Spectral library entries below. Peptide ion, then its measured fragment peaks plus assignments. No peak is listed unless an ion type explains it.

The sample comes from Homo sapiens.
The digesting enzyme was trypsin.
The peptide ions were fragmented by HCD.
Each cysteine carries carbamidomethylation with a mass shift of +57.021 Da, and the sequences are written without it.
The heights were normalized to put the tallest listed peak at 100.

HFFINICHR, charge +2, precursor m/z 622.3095
1106.557=42 y8
959.487=100 y7
942.462=9 y7-NH3
812.419=35 y6
699.337=23 y5
613.804=15 prec-NH3²⁺
613.311=10 prec-H2O²⁺
585.295=10 y4
553.782=8 y8²⁺
472.211=8 y3
432.204=10 b3
414.193=22 b3-H2O
285.135=81 b2
257.140=61 a2
175.119=40 y1
120.081=46 Imm-F
110.072=99 Imm-H
Estimated confidence: secure, 99%

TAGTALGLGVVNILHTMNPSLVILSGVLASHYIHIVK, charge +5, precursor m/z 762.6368
1180.684=18 y10
1067.599=19 y9
1022.054=14 b21-H2O²⁺
996.566=20 y8
974.522=13 b20²⁺
965.517=29 b20-H2O²⁺
932.068=31 y17²⁺ M+1
931.567=22 y17²⁺
882.479=33 b18²⁺
875.528=57 y16²⁺ M+1
875.025=47 y16²⁺
873.471=10 b18-H2O²⁺
841.481=10 b10
825.492=86 y15²⁺
768.949=100 y14²⁺
759.938=13 b16²⁺
742.411=12 b9
724.398=11 b9-H2O
712.407=92 y13²⁺
685.389=10 b8
669.393=35 y12²⁺ M+1
668.892=32 y12²⁺
667.379=13 b8-H2O
572.303=14 b7
554.295=14 b7-H2O
515.281=13 b6
497.270=17 b6-H2O
496.326=14 y4
402.200=14 b5
384.187=17 b5-H2O
331.162=10 b4
246.182=16 y2
230.113=12 b3
213.160=18 LV internal
212.103=11 b3-H2O
185.165=19 LV-CO internal
173.092=34 b2
147.113=10 y1
145.097=34 a2
136.076=14 Imm-Y
129.103=20 y1-H2O
110.072=13 Imm-H
Estimated confidence: secure, 99%

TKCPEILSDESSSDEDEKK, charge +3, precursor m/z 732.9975
1468.624=5 y13
1355.544=14 y12
1268.508=6 y11
1153.484=8 y10
1044.497=5 b9
1024.440=19 y9
984.421=24 y17²⁺
975.414=6 y17-H2O²⁺
937.409=23 y8
904.406=29 y16²⁺
895.402=6 y16-H2O²⁺
850.378=14 y7
842.444=7 b7
763.345=8 y6
734.820=4 y13²⁺
729.360=16 b6
678.273=10 y12²⁺
648.320=7 y5
616.275=6 b5
519.276=4 y4
512.725=6 y9²⁺
500.217=8 CPEI internal
469.209=4 y8²⁺
404.249=7 y3
390.180=36 b3
387.132=11 CPE internal
340.186=11 PEI internal
332.108=6 SDE internal
275.207=10 y2
245.077=7 DE internal
230.149=37 b2
227.102=10 PE internal
212.139=11 b2-H2O
203.066=7 SD internal
147.112=14 y1
130.086=7 y1-NH3
129.102=100 y1-H2O
102.055=12 Imm-E
Estimated confidence: secure, 99%

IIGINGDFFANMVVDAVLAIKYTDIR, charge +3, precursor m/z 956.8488
1892.034=19 y17
1821.000=17 y16
1575.902=15 y14
1477.846=48 y13 M+1
1476.839=37 y13
1377.772=31 y12
1262.757=25 y11
1092.643=39 y9
979.560=22 y8
908.522=33 y7
795.437=32 y6
667.344=28 y5
288.203=100 y2
287.098=10 NGD internal
284.196=95 b3
227.175=42 b2
199.180=67 a2
175.119=10 y1
172.071=17 NG internal
120.080=15 Imm-F
Estimated confidence: secure, 99%